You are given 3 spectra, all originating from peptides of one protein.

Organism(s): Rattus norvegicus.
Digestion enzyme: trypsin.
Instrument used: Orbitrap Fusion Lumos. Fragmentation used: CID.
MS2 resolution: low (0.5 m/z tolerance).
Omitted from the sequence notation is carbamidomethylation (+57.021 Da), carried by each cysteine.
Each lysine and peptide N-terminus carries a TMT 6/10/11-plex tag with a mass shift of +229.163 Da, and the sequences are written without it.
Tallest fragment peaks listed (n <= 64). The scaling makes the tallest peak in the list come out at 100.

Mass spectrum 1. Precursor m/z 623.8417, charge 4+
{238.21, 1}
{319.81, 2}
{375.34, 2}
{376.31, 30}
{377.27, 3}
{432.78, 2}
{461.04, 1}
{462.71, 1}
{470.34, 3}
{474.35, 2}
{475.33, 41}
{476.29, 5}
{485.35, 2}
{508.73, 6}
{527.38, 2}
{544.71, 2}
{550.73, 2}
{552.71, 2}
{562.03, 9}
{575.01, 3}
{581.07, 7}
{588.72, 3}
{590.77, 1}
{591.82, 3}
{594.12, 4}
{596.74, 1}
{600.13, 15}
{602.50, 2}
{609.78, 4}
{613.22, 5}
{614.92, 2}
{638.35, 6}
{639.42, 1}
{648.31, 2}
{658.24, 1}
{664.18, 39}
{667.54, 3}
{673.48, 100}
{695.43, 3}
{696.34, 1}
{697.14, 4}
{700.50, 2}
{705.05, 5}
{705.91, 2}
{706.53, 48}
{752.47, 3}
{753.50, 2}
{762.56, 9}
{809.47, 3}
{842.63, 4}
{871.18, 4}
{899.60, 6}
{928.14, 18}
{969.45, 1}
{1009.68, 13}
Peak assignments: 376.31 [y1], 377.27 [y1 isotope], 475.33 [y2], 476.29 [y2 isotope], 485.35 [y7 2+], 562.03 [b10 3+], 600.13 [b12 3+], 638.35 [y3], 639.42 [y3 isotope], 673.48 [b14 3+], 695.43 [y4], 696.34 [y4 isotope], 705.05 [b8 2+], 706.53 [b15 3+], 752.47 [y5], 753.50 [y5 isotope], 762.56 [b9 2+], 809.47 [y6], 842.63 [b10 2+], 871.18 [b11 2+], 899.60 [b12 2+], 928.14 [b13 2+], 1009.68 [b14 2+]
Proposed sequence: TVKHEQNIDCGGGYVK - 0.99

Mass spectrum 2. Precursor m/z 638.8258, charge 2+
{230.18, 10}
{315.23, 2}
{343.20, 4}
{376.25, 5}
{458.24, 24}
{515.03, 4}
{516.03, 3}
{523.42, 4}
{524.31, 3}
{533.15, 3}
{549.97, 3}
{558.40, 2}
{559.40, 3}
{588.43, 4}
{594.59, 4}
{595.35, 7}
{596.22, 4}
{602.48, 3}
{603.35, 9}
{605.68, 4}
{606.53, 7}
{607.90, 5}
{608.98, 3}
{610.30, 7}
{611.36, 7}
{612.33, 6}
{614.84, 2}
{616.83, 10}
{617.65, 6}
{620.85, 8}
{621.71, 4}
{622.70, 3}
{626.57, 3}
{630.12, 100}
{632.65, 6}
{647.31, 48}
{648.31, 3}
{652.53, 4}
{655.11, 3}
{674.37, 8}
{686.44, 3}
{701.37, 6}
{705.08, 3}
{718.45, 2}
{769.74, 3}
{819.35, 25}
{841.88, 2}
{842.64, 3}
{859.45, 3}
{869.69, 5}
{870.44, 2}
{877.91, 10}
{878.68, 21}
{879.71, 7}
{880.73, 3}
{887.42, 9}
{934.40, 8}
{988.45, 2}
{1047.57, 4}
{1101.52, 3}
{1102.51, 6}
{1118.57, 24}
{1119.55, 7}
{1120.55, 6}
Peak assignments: 315.23 [a1], 343.20 [b1], 458.24 [b2], 630.12 [parent-H2O 2+], 647.31 [y5], 648.31 [y5 isotope], 701.37 [b5], 819.35 [y7], 859.45 [a6], 887.42 [b6], 934.40 [y8], 988.45 [b7], 1102.51 [b8]
Proposed sequence: LDGDAWTNR - 0.99

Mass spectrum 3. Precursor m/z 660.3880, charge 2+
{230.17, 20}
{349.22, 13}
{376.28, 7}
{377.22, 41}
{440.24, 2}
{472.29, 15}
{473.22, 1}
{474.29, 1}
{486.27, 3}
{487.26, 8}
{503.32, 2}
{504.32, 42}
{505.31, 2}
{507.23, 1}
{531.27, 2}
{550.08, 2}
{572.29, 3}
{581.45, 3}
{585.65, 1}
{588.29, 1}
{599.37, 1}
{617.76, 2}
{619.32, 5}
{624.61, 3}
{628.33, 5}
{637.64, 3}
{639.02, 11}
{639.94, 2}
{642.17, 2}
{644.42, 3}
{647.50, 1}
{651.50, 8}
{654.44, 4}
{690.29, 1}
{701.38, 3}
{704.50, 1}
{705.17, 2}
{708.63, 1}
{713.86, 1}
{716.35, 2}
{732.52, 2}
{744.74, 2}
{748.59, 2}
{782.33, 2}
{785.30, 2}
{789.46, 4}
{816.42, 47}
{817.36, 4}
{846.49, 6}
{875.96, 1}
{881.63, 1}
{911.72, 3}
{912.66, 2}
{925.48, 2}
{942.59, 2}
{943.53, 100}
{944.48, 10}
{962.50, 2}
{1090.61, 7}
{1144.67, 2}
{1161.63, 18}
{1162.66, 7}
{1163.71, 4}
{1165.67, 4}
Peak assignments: 349.22 [a1], 376.28 [y1], 377.22 [b1], 472.29 [y7 2+], 486.27 [y2-H2O], 487.26 [y2-NH3], 504.32 [y2], 505.31 [y2 isotope], 588.29 [b4], 619.32 [y3], 651.50 [parent-H2O 2+], 701.38 [b5], 789.46 [y5], 816.42 [b6], 817.36 [b6 isotope], 846.49 [y6], 943.53 [y7]
Proposed sequence: FPGGLDQK - 0.99

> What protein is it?
Calreticulin (Calr, P18418).

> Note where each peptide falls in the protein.
LDGDAWTNR (28-36), TVKHEQNIDCGGGYVK (96-111), FPGGLDQK (113-120).

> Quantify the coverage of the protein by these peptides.
In residues: 33 of 416, or 8%.